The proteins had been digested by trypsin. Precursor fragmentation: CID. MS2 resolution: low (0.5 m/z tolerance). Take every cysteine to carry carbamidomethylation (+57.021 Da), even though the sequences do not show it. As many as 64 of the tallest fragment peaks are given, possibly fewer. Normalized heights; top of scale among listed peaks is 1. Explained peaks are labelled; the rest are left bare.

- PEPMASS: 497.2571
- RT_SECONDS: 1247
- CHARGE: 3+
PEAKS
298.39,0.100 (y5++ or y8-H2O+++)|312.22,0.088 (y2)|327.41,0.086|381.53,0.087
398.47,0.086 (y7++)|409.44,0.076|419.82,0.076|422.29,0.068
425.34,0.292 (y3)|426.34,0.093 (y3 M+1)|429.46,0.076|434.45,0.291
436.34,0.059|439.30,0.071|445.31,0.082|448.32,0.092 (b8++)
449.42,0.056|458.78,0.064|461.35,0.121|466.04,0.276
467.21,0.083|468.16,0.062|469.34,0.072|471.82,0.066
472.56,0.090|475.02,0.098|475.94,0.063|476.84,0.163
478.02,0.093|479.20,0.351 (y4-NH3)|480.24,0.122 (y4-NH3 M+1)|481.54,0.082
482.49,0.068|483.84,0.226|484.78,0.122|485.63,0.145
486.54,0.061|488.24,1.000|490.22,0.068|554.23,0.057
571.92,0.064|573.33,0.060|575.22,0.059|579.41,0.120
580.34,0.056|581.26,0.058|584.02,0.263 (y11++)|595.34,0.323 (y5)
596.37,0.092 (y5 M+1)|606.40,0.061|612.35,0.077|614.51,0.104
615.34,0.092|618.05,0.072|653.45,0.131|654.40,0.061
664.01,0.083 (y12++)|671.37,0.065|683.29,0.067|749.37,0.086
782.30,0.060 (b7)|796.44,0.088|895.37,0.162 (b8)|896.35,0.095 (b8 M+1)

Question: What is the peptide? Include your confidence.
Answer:
1. YCAKGDSIVALHR [secure, 99%]